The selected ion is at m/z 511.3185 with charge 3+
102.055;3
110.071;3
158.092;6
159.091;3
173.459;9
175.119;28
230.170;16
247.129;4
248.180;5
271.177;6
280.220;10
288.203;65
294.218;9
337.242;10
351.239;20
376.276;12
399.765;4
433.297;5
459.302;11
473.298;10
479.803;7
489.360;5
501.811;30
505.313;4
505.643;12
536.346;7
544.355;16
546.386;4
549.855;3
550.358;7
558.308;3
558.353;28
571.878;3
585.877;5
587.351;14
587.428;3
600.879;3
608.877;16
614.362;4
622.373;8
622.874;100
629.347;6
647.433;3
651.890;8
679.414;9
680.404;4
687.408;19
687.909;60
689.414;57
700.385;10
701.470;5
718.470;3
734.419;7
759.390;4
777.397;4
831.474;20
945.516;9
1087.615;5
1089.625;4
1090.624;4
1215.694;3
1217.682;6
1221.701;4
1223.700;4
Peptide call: (+229.16)-K(+229.16)NPFGIEIR (0.99)
Elemental formula: C65[13C]8H120N16[15N]2O17; Precursor mass error: +3.2 ppm; Matched intensity: 53%; From protein: Maltase-glucoamylase (MGAM, O43451); Observed mass: 1530.934 Da; Order not fixed by the main ion series: none
Assignments:
102.055;3 <imm E>
110.071;3 <n/a>
158.092;6 <y1-17>
159.091;3 <n/a>
173.459;9 <n/a>
175.119;28 <y1>
230.170;16 <cleaved tag>
247.129;4 <n/a>
248.180;5 <n/a>
271.177;6 <y2-17>
280.220;10 <n/a>
288.203;65 <y2>
294.218;9 <b1(2+)>
337.242;10 <n/a>
351.239;20 <b2(2+)>
376.276;12 <n/a>
399.765;4 <b3(2+)>
433.297;5 <n/a>
459.302;11 <n/a>
473.298;10 <b4(2+)>
479.803;7 <n/a>
489.360;5 <n/a>
501.811;30 <b5(2+)>
505.313;4 <precursor-18(3+)>
505.643;12 <precursor-17(3+)>
536.346;7 <n/a>
544.355;16 <n/a>
546.386;4 <n/a>
549.855;3 <n/a>
550.358;7 <n/a>
558.308;3 <n/a>
558.353;28 <b6(2+)>
571.878;3 <n/a>
585.877;5 <n/a>
587.351;14 <y5>
587.428;3 <b1>
600.879;3 <n/a>
608.877;16 <n/a>
614.362;4 <b7-17(2+)>
622.373;8 <n/a>
622.874;100 <b7(2+)>
629.347;6 <n/a>
647.433;3 <n/a>
651.890;8 <n/a>
679.414;9 <b8(2+)>
680.404;4 <n/a>
687.408;19 <n/a>
687.909;60 <n/a>
689.414;57 <n/a>
700.385;10 <n/a>
701.470;5 <b2>
718.470;3 <n/a>
734.419;7 <y6>
759.390;4 <n/a>
777.397;4 <n/a>
831.474;20 <y7>
945.516;9 <y8>
1087.615;5 <n/a>
1089.625;4 <n/a>
1090.624;4 <n/a>
1215.694;3 <n/a>
1217.682;6 <n/a>
1221.701;4 <n/a>
1223.700;4 <n/a>

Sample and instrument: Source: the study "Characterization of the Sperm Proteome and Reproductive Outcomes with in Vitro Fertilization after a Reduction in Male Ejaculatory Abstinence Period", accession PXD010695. The sample was obtained from Homo sapiens. Sample conditions: material: sperm from semen; clinical group: normal. Enzyme used for proteolysis: trypsin. MS2 spectra: HCD, acquired on Orbitrap Fusion.